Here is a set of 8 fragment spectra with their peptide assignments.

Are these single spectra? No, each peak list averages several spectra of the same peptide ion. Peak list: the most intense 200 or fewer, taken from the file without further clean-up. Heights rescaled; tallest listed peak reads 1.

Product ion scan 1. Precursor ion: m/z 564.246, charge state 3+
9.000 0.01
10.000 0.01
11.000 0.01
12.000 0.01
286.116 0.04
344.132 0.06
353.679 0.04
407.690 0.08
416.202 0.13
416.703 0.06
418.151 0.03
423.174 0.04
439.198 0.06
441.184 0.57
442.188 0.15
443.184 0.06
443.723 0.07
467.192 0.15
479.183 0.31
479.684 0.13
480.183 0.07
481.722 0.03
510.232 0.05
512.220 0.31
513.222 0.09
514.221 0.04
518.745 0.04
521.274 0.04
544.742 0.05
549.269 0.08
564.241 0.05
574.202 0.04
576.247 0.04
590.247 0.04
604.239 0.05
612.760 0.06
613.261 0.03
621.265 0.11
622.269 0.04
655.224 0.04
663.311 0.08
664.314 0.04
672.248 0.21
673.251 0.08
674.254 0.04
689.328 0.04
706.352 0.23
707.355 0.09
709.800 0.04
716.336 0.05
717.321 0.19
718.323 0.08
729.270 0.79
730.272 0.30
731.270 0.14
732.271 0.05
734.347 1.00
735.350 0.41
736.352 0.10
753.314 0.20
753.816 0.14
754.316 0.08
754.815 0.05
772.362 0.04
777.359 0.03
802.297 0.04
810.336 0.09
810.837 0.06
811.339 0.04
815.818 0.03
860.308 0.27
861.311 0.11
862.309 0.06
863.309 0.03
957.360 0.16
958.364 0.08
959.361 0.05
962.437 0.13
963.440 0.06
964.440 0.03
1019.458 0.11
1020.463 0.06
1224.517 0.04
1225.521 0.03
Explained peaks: y3 344.13, y4 441.18, y5 512.22, y6 672.25, y7 729.27, y8 860.31, y9 957.36, y9++ 479.18, y12 1224.52, y12++ 612.76, y14++ 709.80, y15++ 753.31, y16++ 810.34, b5 467.19, b7 621.27, b8 734.35, b9++ 416.20, b10 962.44, b10++ 481.72, b11 1019.46, b11++ 510.23, b12++ 590.25, y4-H2O 423.17, b7-NH3 604.24, b8-H2O 716.34, b8-NH3 717.32, b9-NH3++ 407.69, a5 439.20, a8 706.35, p+++ 564.24, int. PMG 286.12, b9++ 13C 416.70, y4 13C 442.19, y4 13C2 443.18, y9++ 13C 479.68, y9++ 13C2 480.18, y5 13C 513.22, y5 13C2 514.22, y12++ 13C 613.26, b7 13C 622.27, y6 13C 673.25, y6 13C2 674.25, a8 13C 707.36, b8-NH3 13C 718.32, y7 13C 730.27, y7 13C2 731.27, y7 13C3 732.27, b8 13C 735.35, b8 13C2 736.35, y15++ 13C 753.82, y15++ 13C2 754.32, y15++ 13C3 754.82, y16++ 13C 810.84, y16++ 13C2 811.34, y8 13C 861.31, y8 13C2 862.31, y8 13C3 863.31, y9 13C 958.36, y9 13C2 959.36, b10 13C 963.44, b10 13C2 964.44, b11 13C 1020.46, y12 13C 1225.52
Putative IDs:
1. ANSGHPGLPMGC[Carbamidomethyl]APMGH - confident, 99%
Molecular formula: C69H107N23O21S3

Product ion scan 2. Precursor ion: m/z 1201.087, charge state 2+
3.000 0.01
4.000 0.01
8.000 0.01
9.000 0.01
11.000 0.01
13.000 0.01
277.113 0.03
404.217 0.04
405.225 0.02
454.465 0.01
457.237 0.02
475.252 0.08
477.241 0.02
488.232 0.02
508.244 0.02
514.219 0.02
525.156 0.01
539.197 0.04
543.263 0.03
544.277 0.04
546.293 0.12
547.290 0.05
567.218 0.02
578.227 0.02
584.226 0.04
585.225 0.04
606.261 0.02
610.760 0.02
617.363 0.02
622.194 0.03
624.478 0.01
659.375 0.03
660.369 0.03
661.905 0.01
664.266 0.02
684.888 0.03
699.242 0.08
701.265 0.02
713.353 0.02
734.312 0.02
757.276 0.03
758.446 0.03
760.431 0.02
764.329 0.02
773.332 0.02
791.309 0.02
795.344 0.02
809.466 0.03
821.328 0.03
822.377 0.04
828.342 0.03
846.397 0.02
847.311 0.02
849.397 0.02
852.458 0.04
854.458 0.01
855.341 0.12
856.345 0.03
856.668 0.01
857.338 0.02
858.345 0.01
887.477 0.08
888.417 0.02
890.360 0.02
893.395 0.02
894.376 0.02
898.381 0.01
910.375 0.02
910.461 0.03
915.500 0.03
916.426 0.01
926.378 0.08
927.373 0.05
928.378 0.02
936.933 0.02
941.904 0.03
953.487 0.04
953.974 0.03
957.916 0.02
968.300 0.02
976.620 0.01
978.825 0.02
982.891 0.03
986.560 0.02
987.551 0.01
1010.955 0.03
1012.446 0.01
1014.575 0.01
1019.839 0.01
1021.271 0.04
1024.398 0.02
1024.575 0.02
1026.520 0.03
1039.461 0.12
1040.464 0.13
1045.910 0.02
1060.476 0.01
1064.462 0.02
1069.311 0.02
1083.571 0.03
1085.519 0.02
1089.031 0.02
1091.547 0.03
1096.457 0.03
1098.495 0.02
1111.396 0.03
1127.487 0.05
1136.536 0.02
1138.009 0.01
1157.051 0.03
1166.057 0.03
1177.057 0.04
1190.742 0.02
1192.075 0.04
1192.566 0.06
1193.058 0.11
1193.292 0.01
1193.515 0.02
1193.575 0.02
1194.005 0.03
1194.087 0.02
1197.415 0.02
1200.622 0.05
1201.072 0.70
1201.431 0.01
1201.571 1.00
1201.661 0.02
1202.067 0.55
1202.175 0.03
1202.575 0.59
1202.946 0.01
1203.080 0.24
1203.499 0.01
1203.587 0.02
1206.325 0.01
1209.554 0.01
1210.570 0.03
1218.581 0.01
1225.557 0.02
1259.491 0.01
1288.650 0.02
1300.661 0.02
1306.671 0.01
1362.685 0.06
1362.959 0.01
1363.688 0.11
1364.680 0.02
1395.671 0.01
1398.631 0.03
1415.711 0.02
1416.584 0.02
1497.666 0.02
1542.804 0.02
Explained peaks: y3 404.22, y4 475.25, y5 546.29, y6 659.38, y7 758.45, y8 887.48, y9 986.56, y13 1362.69, y20++ 1026.52, b5 584.23, b6 699.24, b8 855.34, b9 926.38, b10 1039.46, b11 1096.46, y4-H2O 457.24, y12-NH3 1288.65, y22-NH3++ 1157.05, b12-H2O 1193.52, b15-NH3 1497.67, a9 898.38, p-H2O++ 1192.08, p++ 1201.07, y3 13C 405.23, y5 13C 547.29, b8 13C 856.35, b8 13C2 857.34, b8 13C3 858.35, b9 13C 927.37, b9 13C2 928.38, y9 13C 987.55, b10 13C 1040.46, p-H2O++ 13C 1192.57, p-H2O++ 13C2 1193.06, p-H2O++ 13C3 1193.58, p++ 13C 1201.57, p++ 13C2 1202.07, p++ 13C3 1202.58
Putative IDs:
1. AYDFSN[Deamidated]GVAIGDGFVEVLAATQR - confident, 99%
Molecular formula: C107H161N27O36

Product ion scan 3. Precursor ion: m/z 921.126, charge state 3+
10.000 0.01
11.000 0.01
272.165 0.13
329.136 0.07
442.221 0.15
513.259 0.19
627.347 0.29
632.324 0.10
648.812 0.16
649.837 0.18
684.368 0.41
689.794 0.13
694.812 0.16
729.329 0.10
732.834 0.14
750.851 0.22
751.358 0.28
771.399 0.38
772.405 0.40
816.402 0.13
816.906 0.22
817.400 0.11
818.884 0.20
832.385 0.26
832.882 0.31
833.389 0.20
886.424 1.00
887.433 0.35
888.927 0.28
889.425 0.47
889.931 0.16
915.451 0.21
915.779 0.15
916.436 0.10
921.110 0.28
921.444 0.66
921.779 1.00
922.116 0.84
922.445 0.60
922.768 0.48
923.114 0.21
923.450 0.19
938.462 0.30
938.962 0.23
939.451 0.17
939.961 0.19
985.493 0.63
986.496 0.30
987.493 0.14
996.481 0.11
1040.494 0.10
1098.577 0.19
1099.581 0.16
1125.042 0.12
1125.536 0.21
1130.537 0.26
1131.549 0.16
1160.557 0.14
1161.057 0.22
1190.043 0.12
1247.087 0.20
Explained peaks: y2 272.17, y6 627.35, y7 684.37, y8 771.40, y9 886.42, y10 985.49, y11 1098.58, y15++ 816.40, y20++ 1125.04, y21++ 1160.56, b3 329.14, b4 442.22, b5 513.26, b7 729.33, b10 1130.54, b13++ 750.85, b14++ 832.39, b15++ 888.93, b16++ 938.46, p+++ 921.11, b13++ 13C 751.36, y15++ 13C 816.91, y15++ 13C2 817.40, b14++ 13C 832.88, b14++ 13C2 833.39, y9 13C 887.43, b15++ 13C 889.43, b15++ 13C2 889.93, p+++ 13C 921.44, p+++ 13C2 921.78, p+++ 13C3 922.12, b16++ 13C 938.96, b16++ 13C2 939.45, b16++ 13C3 939.96, y10 13C 986.50, y10 13C2 987.49, y11 13C 1099.58, y20++ 13C 1125.54, b10 13C 1131.55, y21++ 13C 1161.06
Putative IDs:
1. AQEIASEC[Carbamidomethyl]KLPC[Carbamidomethyl]IYLVDSGGANLPR - confident, 99%
Molecular formula: C118H193N33O39S2

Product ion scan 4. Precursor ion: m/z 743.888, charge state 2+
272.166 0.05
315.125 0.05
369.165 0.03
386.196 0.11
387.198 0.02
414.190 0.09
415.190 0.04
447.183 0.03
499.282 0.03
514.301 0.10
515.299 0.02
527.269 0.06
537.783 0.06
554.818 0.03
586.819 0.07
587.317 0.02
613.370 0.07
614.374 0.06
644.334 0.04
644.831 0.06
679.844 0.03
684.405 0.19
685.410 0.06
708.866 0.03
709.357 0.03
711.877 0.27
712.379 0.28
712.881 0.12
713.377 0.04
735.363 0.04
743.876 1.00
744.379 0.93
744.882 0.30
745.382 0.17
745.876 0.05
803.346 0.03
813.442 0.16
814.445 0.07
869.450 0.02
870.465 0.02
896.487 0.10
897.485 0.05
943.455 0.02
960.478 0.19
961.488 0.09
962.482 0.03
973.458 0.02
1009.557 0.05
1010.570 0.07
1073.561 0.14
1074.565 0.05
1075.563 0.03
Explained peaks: y2 272.17, y4 514.30, y5 613.37, y6 684.41, y7 813.44, y8 960.48, y9 1073.56, y10++ 586.82, y11++ 644.33, y12++ 679.84, b4 315.13, b5 414.19, b6 527.27, b8 803.35, b10 973.46, y8-CH4SO 896.49, y8-NH3 943.46, y9-CH4SO 1009.56, y10-CH4SO++ 554.82, a5 386.20, a6 499.28, p-CH4SO++ 711.88, p-NH3++ 735.36, p++ 743.88, int. M[Oxidation]EAV 447.18, a5 13C 387.20, b5 13C 415.19, y4 13C 515.30, y10++ 13C 587.32, y5 13C 614.37, y6 13C 685.41, p-CH4SO++ 13C 712.38, p-CH4SO++ 13C2 712.88, p-CH4SO++ 13C3 713.38, p++ 13C 744.38, p++ 13C2 744.88, p++ 13C3 745.38, y7 13C 814.45, y8-CH4SO 13C 897.49, y8 13C 961.49, y8 13C2 962.48, y9 13C 1074.57, y9 13C2 1075.56
Putative IDs:
1. AGADVIM[Oxidation]EAVNKPR - confident, 99%
Molecular formula: C62H107N19O21S

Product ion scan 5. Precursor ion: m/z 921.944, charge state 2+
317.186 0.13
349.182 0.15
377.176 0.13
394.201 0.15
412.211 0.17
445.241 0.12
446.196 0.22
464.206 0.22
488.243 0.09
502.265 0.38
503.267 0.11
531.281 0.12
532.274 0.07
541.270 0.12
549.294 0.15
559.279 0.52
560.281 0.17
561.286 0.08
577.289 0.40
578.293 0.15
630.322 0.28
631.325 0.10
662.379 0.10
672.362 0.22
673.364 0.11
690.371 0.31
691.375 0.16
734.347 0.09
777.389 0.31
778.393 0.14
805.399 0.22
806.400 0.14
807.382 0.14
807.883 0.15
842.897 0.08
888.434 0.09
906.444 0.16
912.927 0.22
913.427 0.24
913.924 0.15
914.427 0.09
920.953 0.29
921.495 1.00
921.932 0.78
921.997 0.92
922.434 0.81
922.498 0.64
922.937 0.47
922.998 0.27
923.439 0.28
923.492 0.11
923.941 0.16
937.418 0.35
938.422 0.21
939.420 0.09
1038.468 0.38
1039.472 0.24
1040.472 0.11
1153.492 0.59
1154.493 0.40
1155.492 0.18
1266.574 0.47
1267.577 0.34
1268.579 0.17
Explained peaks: y3 317.19, y4 445.24, y5 502.27, y6 630.32, y7 777.39, y8 937.42, y9 1038.47, y10 1153.49, y11 1266.57, y14++ 807.38, y15++ 842.90, b4 377.18, b5 464.21, b6 577.29, b7 690.37, b8 805.40, b9 906.44, b5-H2O 446.20, b6-H2O 559.28, b7-H2O 672.36, b9-H2O 888.43, a4 349.18, a6 549.29, a7 662.38, p-H2O++ 912.93, p++ 921.93, y5 13C 503.27, b6-H2O 13C 560.28, b6-H2O 13C2 561.29, b6 13C 578.29, y6 13C 631.33, b7-H2O 13C 673.36, b7 13C 691.38, y7 13C 778.39, b8 13C 806.40, y14++ 13C 807.88, p-H2O++ 13C 913.43, p-H2O++ 13C2 913.92, p-H2O++ 13C3 914.43, p++ 13C 922.43, p++ 13C2 922.94, p++ 13C3 923.44, y8 13C 938.42, y8 13C2 939.42, y9 13C 1039.47, y9 13C2 1040.47, y10 13C 1154.49, y10 13C2 1155.49, y11 13C 1267.58, y11 13C2 1268.58
Putative IDs:
1. ASAFSILDTC[Carbamidomethyl]FQGQAAR - confident, 99%
Molecular formula: C79H123N23O26S

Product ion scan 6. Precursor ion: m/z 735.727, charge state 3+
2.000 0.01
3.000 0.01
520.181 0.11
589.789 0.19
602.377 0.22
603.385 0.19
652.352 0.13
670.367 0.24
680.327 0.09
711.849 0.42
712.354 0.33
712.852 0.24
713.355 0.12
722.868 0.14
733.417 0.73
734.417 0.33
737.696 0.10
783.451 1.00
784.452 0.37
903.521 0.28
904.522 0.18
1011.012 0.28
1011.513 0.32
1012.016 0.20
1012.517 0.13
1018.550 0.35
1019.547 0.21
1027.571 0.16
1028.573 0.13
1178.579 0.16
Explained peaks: y5 602.38, y6 733.42, y8 903.52, y9 1018.55, y10 1178.58, y10++ 589.79, y12++ 711.85, y17++ 1011.01, b6 670.37, b7 783.45, b9 1027.57, b12++ 680.33, b6-H2O 652.35, int. PFC[Carbamidomethyl]D 520.18, y12++ 13C 712.35, y12++ 13C2 712.85, y12++ 13C3 713.36, y6 13C 734.42, b7 13C 784.45, y8 13C 904.52, y17++ 13C 1011.51, y17++ 13C2 1012.02, y17++ 13C3 1012.52, y9 13C 1019.55, b9 13C 1028.57
Putative IDs:
1. ALEDKILPFC[Carbamidomethyl]DGIMTQLLK - confident, 99%
Molecular formula: C99H165N23O29S2

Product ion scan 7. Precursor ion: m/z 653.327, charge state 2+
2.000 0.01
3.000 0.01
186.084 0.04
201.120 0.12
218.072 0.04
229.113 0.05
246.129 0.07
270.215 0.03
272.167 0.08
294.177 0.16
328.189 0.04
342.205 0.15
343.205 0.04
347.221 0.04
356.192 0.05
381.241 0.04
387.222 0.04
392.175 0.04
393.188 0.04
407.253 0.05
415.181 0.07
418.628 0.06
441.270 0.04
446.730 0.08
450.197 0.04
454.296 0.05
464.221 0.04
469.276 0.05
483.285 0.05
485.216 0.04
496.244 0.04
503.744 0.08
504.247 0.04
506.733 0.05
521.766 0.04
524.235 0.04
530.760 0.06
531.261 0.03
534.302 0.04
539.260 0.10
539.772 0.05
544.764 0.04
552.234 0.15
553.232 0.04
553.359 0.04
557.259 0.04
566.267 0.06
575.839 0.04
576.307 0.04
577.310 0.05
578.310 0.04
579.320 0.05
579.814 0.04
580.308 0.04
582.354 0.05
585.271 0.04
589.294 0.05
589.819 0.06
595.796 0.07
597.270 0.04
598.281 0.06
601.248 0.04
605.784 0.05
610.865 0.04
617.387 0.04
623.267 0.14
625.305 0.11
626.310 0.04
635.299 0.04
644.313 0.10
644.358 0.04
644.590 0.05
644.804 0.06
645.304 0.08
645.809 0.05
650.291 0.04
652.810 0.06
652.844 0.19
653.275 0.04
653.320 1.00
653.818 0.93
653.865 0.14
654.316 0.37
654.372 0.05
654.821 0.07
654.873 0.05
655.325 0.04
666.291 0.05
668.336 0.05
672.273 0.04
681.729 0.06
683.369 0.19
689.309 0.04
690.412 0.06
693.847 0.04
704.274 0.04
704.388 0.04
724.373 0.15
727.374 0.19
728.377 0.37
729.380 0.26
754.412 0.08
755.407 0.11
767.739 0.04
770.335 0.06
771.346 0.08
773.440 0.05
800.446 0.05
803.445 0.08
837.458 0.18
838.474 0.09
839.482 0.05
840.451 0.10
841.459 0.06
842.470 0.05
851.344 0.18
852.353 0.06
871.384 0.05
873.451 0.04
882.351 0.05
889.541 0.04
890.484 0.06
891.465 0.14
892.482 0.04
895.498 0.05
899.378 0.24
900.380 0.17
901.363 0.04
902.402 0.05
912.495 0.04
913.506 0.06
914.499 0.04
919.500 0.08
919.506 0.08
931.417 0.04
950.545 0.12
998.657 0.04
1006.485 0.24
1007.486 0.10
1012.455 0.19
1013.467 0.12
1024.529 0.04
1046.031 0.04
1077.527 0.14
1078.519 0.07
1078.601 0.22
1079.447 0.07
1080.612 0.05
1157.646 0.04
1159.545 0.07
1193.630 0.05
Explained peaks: y2 294.18, y3 407.25, y5 683.37, y6 754.41, y7 891.47, y8 1006.49, y8++ 503.74, y9 1077.53, y9++ 539.26, y10++ 595.80, b2 229.11, b4 415.18, b5 552.23, b6 623.27, b7 770.34, b8 899.38, b8++ 450.20, b9 1012.46, b9++ 506.73, b10 1159.55, y7-H2O 873.45, y9-NH3++ 530.76, a2 201.12, a5 524.24, a8 871.38, p-H2O++ 644.31, p-NH3++ 644.80, p++ 653.32, y8++ 13C 504.25, y9-NH3++ 13C 531.26, b5 13C 553.23, p-NH3++ 13C 645.30, p-NH3++ 13C2 645.81, p++ 13C 653.82, p++ 13C2 654.32, p++ 13C3 654.82, y7 13C 892.48, b8 13C 900.38, y8 13C 1007.49, b9 13C 1013.47, y9 13C 1078.52
Putative IDs:
1. DIADHAFELFK - confident, 99%
Molecular formula: C61H88N14O18

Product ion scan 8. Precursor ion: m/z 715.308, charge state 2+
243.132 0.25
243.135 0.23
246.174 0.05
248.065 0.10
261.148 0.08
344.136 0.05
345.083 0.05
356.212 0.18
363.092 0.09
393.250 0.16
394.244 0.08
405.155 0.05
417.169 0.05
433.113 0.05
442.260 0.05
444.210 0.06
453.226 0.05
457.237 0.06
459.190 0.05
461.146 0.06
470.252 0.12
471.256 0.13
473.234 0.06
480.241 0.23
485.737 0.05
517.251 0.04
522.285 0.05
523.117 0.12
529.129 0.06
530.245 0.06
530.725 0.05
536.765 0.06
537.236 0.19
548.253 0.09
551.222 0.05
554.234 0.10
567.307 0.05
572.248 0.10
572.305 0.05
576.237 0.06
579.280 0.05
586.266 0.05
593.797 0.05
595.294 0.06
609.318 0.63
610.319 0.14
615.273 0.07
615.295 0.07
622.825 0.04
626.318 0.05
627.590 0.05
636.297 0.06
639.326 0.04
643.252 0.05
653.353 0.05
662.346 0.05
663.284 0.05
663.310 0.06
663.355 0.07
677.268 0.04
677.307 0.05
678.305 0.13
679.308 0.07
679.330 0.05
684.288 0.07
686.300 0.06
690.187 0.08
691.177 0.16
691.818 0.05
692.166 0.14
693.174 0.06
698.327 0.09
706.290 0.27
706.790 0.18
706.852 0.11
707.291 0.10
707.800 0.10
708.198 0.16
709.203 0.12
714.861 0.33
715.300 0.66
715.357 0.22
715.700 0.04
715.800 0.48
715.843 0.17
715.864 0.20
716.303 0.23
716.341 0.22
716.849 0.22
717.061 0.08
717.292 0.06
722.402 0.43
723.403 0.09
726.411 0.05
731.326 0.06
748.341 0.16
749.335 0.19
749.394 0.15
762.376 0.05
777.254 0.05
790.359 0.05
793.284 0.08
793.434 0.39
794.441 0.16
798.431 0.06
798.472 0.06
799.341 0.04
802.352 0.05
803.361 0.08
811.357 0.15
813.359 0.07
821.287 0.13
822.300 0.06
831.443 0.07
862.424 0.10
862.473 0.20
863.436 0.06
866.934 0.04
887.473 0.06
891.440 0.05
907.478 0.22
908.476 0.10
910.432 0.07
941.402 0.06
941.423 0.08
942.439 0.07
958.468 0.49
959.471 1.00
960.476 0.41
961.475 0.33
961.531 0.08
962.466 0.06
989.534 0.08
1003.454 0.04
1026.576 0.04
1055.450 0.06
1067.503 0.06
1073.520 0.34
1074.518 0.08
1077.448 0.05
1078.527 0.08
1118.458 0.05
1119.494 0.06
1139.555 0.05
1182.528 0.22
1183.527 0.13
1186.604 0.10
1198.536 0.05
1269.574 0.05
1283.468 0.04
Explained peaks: y2 246.17, y3 393.25, y4 522.29, y5 609.32, y6 722.40, y7 793.43, y8 907.48, y9 1067.50, y10 1182.53, y11 1269.57, b2 248.07, b3 363.09, b4 523.12, b6 708.20, b7 821.29, b11 1283.47, b3-H2O 345.08, b6-H2O 690.19, b6-NH3 691.18, a7 793.28, p-H2O++ 706.29, p++ 715.30, int. C[Carbamidomethyl]NAL 459.19, int. DC[Carbamidomethyl]NA 461.15, y5 13C 610.32, p-H2O++ 13C 706.79, p-H2O++ 13C2 707.29, p-H2O++ 13C3 707.80, b6 13C 709.20, p++ 13C 715.80, p++ 13C2 716.30, y6 13C 723.40, y7 13C 794.44, b7 13C 822.30, y8 13C 908.48, y10 13C 1183.53
Putative IDs:
1. C[Carbamidomethyl]SDC[Carbamidomethyl]NALSEFVK - confident, 99%
Molecular formula: C58H92N16O22S2

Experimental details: Taxon: Zea mays. Tandem mass spectra were obtained by CID.